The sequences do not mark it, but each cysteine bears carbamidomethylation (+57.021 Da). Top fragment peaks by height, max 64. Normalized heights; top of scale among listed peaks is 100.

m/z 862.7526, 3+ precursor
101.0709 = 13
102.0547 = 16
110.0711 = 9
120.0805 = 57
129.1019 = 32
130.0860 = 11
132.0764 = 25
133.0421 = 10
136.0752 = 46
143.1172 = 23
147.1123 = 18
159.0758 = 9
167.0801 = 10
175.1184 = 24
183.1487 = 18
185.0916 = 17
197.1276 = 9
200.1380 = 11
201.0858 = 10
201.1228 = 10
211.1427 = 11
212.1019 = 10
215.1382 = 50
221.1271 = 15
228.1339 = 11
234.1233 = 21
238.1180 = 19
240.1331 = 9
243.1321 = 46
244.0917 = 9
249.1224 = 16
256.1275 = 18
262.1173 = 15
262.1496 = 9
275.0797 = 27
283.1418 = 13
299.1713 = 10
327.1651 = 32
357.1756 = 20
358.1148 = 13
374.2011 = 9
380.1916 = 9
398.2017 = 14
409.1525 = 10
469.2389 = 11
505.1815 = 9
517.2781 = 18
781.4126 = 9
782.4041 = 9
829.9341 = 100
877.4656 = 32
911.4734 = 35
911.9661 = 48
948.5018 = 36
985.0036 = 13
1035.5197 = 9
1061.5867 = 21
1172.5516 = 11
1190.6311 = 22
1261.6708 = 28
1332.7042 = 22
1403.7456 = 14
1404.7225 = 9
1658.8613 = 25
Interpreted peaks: 147.1123 [y1] | 517.2781 [y4] | 877.4656 [y7] | 948.5018 [y8] | 1061.5867 [y9] | 1190.6311 [y10] | 1261.6708 [y11] | 1332.7042 [y12] | 1403.7456 [y13] | 781.4126 [y15(2+)] | 1658.8613 [y16] | 829.9341 [y16(2+)] | 911.4734 [y17(2+)] | 985.0036 [y18(2+)] | 1035.5197 [y19(2+)] | 1172.5516 [y21(2+)] | 243.1321 [b2] | 357.1756 [b3] | 129.1019 [y1-H2O] | 130.0860 [y1-NH3] | 215.1382 [a2] | 159.0758 [SA internal] | 167.0801 [PS-H2O internal] | 185.0916 [PS internal] | 201.0858 [AE internal] | 221.1271 [TF-CO internal] | 238.1180 [PSA-H2O internal] | 244.0917 [EN internal] | 249.1224 [TF internal] | 256.1275 [PSA internal] | 275.0797 [NC internal] | 327.1651 [PSAA internal] | 398.2017 [PSAAA internal] | 409.1525 [CTF internal] | 469.2389 [PSAAAA internal] | 102.0547 [E immonium] | 120.0805 [F immonium] | 133.0421 [C(cam) immonium] | 136.0752 [Y immonium]
Call: LENCTFYPSAAAAELAGFRPCLK
Probability: 85%
Other possibilities: IENCTFYPSAAAAELAGFRPCLK (confidence 15%)
Mass alone cannot separate the I and L versions.
Modifications: only the fixed ones
Chemical formula: C115H176N30O34S2
Monoisotopic mass: 2585.2407 Da
Explained intensity: 72%
Precursor neutral mass: 2585.236 Da
Order not fixed by the main ion series: L1-E2, S9-A10, G17-R19, P20-L22

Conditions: The protease here was trypsin. Acquisition details: instrument Q Exactive HF, fragmentation HCD.